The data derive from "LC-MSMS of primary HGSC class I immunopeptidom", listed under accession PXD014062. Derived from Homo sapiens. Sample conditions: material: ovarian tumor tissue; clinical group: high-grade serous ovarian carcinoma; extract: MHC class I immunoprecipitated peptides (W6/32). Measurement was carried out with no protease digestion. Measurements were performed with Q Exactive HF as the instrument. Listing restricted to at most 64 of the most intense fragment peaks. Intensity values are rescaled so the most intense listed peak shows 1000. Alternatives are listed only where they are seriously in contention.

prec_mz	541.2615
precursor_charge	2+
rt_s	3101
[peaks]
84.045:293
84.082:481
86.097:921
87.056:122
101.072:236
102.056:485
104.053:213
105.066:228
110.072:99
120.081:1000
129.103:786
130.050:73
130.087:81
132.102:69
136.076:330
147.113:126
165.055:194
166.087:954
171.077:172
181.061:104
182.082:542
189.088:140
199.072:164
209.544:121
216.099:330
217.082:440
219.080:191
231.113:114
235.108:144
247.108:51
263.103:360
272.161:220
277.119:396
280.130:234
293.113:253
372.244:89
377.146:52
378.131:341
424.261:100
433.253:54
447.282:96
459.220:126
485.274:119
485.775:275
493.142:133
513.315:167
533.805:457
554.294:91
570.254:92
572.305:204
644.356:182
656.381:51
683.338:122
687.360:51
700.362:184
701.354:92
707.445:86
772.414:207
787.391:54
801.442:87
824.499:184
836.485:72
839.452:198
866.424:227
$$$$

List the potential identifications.
1. SQKDLQSEF (confidence 0.99)

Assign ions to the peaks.
120.081 imm F; 166.087 y1; 86.097 imm L/I; 102.056 imm E; 84.082 imm K-NH3; 277.119 y2-H2O; 216.099 b2; 84.045 imm E-H2O; 101.072 imm Q; 866.424 y7; 572.305 b5; 700.362 b6; 199.072 b2-NH3; 459.220 b4; 683.338 b6-NH3; 485.274 internal QKDL; 554.294 b5-H2O; 787.391 b7

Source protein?
182 kDa tankyrase-1-binding protein (TNKS1BP1, Q9C0C2), residues 724 to 732.